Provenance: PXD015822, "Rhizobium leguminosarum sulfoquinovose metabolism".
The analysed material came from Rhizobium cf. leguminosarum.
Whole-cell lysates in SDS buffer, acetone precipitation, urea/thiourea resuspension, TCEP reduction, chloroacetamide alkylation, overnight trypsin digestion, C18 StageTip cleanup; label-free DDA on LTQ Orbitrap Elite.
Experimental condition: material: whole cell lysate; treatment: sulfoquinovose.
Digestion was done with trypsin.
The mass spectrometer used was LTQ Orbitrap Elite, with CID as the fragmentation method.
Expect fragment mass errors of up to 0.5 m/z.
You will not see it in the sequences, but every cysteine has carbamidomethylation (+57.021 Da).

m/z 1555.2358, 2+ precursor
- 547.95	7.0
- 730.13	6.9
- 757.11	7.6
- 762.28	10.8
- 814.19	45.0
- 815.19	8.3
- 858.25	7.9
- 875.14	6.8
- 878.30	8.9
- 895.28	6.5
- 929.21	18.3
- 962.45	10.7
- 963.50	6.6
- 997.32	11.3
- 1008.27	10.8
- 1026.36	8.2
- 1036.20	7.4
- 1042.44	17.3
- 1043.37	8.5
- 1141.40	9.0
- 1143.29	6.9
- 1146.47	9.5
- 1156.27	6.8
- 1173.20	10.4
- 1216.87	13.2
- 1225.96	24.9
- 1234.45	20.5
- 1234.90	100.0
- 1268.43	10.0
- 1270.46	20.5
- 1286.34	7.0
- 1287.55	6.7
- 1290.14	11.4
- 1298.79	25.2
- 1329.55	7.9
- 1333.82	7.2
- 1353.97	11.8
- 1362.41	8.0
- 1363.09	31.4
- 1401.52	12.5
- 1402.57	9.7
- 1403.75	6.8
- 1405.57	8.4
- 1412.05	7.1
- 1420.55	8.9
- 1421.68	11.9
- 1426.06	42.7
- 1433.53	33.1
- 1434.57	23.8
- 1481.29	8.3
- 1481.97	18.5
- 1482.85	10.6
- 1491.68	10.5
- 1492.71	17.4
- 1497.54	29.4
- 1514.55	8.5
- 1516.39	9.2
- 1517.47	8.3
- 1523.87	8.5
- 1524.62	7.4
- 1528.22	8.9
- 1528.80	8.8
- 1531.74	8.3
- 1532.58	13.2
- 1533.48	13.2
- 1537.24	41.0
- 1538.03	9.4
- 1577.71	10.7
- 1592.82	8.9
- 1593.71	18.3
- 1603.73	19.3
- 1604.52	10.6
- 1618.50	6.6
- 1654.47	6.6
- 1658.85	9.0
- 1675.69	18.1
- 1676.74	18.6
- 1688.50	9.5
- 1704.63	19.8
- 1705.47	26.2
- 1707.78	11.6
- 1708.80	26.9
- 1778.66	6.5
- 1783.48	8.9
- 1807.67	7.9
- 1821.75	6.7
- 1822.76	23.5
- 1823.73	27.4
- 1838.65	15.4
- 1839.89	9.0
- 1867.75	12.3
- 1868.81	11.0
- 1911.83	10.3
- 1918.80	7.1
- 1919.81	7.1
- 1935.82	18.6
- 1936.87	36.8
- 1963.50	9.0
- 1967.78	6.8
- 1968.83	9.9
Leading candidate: DGLVGAQ[Deamidated]PGTTPFYTAVYEVLDGNEQNPR (tentative, 50%)
Measured neutral mass: 3108.457 Da
Peak identities:
mz,ion
757.11,y6
814.19,y7
815.19,y7 13C
929.21,y8
1042.44,y9
1043.37,y9 13C
1141.40,y10
1234.90,y22^2+
1270.46,y11
1363.09,y25^2+
1405.57,b14
1433.53,y12
1434.57,y12 13C
1514.55,y13-18
1532.58,y13
1533.48,y13 13C
1577.71,b16
1603.73,y14
1704.63,y15
1821.75,b18-18
1822.76,b18-17
1823.73,b18-17 13C
1867.75,y16
1868.81,y16 13C
1968.83,b19